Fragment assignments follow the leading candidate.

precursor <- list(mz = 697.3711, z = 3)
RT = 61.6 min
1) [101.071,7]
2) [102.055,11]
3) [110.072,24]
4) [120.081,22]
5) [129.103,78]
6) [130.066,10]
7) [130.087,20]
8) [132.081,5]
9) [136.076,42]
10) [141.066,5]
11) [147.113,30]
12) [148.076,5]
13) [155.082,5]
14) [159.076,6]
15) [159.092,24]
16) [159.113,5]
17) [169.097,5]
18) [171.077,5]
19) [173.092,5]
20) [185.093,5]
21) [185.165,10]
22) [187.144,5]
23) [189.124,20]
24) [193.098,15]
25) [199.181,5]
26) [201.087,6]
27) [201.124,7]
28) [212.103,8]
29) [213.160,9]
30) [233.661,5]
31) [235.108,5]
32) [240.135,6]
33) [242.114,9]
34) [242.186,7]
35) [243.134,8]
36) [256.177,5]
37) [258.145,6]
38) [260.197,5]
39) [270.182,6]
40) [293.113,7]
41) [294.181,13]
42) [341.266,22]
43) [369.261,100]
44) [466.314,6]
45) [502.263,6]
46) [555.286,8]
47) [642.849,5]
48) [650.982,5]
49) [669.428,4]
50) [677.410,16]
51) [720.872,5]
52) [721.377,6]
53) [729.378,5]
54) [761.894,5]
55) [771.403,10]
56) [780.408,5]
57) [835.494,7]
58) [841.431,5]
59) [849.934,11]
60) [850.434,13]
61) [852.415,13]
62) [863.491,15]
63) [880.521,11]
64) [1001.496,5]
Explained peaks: no ion series assigned
Assignment: none found
Measured neutral mass: 2089.091 Da

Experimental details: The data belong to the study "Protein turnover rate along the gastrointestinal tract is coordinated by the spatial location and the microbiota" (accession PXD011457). Species: Mus musculus. Conditions of this sample: fraction: SAX fraction pH 3. Proteins were proteolysed with trypsin. Fragment ions were generated by HCD.